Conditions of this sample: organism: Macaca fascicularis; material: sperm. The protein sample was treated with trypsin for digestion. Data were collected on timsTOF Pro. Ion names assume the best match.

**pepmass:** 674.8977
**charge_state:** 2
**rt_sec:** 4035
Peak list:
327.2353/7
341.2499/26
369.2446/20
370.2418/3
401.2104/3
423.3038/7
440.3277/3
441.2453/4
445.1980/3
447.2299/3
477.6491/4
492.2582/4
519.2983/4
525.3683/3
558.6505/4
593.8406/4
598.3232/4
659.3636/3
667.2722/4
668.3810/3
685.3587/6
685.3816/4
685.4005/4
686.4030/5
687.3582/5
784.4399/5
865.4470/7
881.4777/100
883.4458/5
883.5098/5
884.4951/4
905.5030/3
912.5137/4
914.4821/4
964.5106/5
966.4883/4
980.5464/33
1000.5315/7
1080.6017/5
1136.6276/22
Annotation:
* 598.3232 = y4
* 685.3587 = y5 +S
* 784.4399 = y6 +V
* 881.4777 = y7 +P
* 441.2453 = y7^2
* 980.5464 = y8 +V
* 1136.6276 = y10 +GV
* 369.2446 = b4
* 341.2499 = a4
Match: LVGVVPVSYFIR
Certainty: high
PTMs: none
Formula: C66H105N15O15
Theoretical neutral mass: 1347.7915 Da
Matched intensity: 62%
Backbone bonds with an ion: 6 of 11
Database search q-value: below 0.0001
Observed mass: 1347.781 Da